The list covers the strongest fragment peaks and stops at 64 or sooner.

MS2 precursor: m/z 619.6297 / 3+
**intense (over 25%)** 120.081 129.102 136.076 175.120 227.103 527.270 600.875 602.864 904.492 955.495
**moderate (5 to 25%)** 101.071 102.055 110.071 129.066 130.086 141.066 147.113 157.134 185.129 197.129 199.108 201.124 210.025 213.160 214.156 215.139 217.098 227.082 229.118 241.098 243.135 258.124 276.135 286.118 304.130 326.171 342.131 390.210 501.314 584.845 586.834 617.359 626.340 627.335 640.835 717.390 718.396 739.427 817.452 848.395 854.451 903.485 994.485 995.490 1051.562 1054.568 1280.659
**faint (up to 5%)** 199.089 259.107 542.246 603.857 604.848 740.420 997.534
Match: (ac)-NFGTDPEVTDLVHNTR
Confidence: confident
PTMs: acetylation on the N-terminus; Calculated monoisotopic mass: 1855.8701 Da; Precursor mass error: -1.5 ppm; Backbone bonds with an ion: 10 of 15; Species: Homo sapiens; Residues the ladder does not order: N1-F2, G3-D5, P6-E7, N14-T15
Annotation: y1+ 175.12, y3+ 390.21, y4+ 527.27, y5+ 626.34, y6+ 739.43, y7+ 854.45, y8+ 955.50, y9+ 1054.57, y11+ 1280.66, y11++ 640.84, b2+ 304.13, b2-H2O+ 286.12, a1+ 129.07, a2+ 276.14, internal PEV 326.17, internal DPE 342.13, internal PEVTD 542.25, Imm-E 102.06, Imm-H 110.07, Imm-F 120.08

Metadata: Taxonomy: Homo sapiens. The sample: material: ejaculated spermatozoa. For digestion, trypsin was used. Ion dissociation was performed by HCD.